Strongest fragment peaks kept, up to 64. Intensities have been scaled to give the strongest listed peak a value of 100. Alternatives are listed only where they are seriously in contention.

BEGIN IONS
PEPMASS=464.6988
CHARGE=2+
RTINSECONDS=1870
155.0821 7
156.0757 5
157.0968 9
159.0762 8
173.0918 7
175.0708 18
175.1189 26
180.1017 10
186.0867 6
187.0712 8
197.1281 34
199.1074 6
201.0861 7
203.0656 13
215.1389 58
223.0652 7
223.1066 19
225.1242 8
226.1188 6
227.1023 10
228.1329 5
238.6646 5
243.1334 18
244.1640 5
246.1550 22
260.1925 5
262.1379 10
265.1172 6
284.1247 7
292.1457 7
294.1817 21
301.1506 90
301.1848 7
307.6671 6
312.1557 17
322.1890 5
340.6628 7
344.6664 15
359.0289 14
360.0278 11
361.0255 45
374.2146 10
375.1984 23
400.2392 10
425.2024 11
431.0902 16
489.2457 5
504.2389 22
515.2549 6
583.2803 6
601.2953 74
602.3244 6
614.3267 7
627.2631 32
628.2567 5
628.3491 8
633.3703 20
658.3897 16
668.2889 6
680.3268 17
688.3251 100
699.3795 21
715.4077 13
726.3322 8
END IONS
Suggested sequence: DSVSDYDK - weak, 60%; something unlisted - weak, 40%
Fragment annotation:
262.1379,y2
425.2024,y3
627.2631,y5
726.3322,y6
203.0656,b2
284.1247,b3-H2O
175.0708,a2

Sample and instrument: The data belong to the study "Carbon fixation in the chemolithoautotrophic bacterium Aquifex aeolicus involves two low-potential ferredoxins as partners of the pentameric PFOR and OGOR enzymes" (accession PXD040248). Species: Aquifex aeolicus. Experimental condition: strain: VF5; material: cells; medium: SME mineral medium with thiosulfate under H2/CO2; time: late exponential phase; extract: total protein extract (5% SDS), S-Trap digestion. Protein cleavage by trypsin. Recorded with HCD fragmentation (instrument: Q Exactive).